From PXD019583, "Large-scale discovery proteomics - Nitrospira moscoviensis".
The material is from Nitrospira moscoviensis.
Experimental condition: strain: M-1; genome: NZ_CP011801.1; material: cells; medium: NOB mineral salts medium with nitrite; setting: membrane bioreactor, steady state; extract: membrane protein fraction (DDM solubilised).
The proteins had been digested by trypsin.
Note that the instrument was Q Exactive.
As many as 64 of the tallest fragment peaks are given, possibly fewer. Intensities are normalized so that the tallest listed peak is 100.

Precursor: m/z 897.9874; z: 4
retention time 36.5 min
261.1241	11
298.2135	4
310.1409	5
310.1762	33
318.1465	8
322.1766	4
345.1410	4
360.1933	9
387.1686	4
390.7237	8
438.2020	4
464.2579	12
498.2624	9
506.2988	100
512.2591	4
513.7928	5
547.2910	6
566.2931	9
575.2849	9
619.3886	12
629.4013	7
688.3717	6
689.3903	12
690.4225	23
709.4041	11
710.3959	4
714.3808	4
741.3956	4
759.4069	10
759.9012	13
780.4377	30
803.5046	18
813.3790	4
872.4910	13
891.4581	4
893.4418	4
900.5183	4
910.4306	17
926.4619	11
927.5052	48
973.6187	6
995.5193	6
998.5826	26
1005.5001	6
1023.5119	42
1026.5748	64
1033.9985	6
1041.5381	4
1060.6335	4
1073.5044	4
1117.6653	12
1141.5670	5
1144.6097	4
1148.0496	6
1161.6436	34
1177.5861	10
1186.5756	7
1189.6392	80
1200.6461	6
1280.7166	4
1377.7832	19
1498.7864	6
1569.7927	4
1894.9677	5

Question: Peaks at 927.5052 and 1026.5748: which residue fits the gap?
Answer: The residue mass of valine (V) is 99.0684, which matches the gap of 99.0696.

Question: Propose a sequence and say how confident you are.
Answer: RPLNVEAFVYPPDAGKTNEIPYGSGLIAIPVYK [0.99]

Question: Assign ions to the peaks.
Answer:
* 310.1762 = y2
* 506.2988 = y4
* 619.3886 = y5
* 690.4225 = y6
* 803.5046 = y7
* 973.6187 = y9
* 1060.6335 = y10
* 1117.6653 = y11
* 1280.7166 = y12
* 1377.7832 = y13
* 689.3903 = y13++
* 1200.6461 = y23++
* 709.4041 = b6
* 780.4377 = b7
* 390.7237 = b7++
* 927.5052 = b8
* 464.2579 = b8++
* 1026.5748 = b9
* 513.7928 = b9++
* 1189.6392 = b10
* 1498.7864 = b13
* 1569.7927 = b14
* 998.5826 = a9
* 1161.6436 = a10
* 261.1241 = internal-YP
* 298.2135 = internal-LIA
* 310.1409 = internal-PPD
* 318.1465 = internal-PYG
* 345.1410 = internal-TNE
* 360.1933 = internal-VYP
* 438.2020 = internal-PPDAG
* 566.2931 = internal-PPDAGK
* 575.2849 = internal-PYGSGL

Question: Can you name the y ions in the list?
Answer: y2, y4, y5, y6, y7, y9, y10, y11, y12, y13 and y23.